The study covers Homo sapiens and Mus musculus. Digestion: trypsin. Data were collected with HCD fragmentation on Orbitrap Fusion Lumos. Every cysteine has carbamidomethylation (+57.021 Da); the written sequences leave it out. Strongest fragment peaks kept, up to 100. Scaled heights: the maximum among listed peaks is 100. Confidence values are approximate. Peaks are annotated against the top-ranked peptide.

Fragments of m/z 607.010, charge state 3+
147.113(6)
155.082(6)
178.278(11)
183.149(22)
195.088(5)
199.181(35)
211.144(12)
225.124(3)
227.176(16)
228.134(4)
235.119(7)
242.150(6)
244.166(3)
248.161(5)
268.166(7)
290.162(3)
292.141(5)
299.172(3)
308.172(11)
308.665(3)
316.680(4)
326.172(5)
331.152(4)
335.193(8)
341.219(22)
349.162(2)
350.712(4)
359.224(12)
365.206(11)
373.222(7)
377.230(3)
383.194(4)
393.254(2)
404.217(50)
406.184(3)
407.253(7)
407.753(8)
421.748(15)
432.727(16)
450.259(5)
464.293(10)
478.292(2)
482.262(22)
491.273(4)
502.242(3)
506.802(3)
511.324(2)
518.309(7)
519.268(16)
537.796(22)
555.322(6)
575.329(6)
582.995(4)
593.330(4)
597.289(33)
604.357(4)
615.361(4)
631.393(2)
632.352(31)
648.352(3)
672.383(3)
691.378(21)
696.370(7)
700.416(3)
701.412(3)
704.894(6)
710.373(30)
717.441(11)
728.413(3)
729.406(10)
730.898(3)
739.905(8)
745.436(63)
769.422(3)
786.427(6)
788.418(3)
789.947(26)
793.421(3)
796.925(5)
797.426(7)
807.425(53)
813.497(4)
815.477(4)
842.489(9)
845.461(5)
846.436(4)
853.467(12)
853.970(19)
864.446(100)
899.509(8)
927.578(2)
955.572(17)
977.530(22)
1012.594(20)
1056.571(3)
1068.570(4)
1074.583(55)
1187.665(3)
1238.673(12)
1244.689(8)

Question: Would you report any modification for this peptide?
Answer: No, none.

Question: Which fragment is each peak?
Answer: y1 147.113; y2 248.161; y3 335.193; y4 482.262; y5 597.289; y6 710.373; y7 807.425; y7²⁺ 404.217; y8 864.446; y8²⁺ 432.727; y9 977.530; y10 1074.583; y10²⁺ 537.796; y11 1187.665; y12 1244.689; y13²⁺ 691.378; y14²⁺ 739.905; y15²⁺ 796.925; y16²⁺ 853.467; b2 227.176; b3 341.219; b5 575.329; b6 632.352; b6²⁺ 316.680; b7 745.436; b7²⁺ 373.222; b8 842.489; b8²⁺ 421.748; b9 955.572; b9²⁺ 478.292; b10 1012.594; b10²⁺ 506.802; b15²⁺ 786.427; y8-H2O 846.436; y10-H2O 1056.571; y14-H2O²⁺ 730.898; y15-NH3²⁺ 788.418; b7-NH3 728.413; a2 199.181; a6 604.357; a7 717.441; a9 927.578; internal-GP 155.082; internal-IP-CO 183.149; internal-HG 195.088; internal-IP 211.144; internal-LN 228.134; internal-PH 235.119; internal-GIP 268.166; internal-PHG 292.141; internal-HGI 308.172; internal-PLD 326.172; internal-NPH 349.162; internal-GPLD 383.194; internal-NPHG 406.184; internal-PLGPLD 593.330; internal-PHGIPL 615.361; y15²⁺ M+1 797.426; y16²⁺ M+1 853.970

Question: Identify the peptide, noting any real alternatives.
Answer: ILNPHGIPLGPLDFSTK 0.99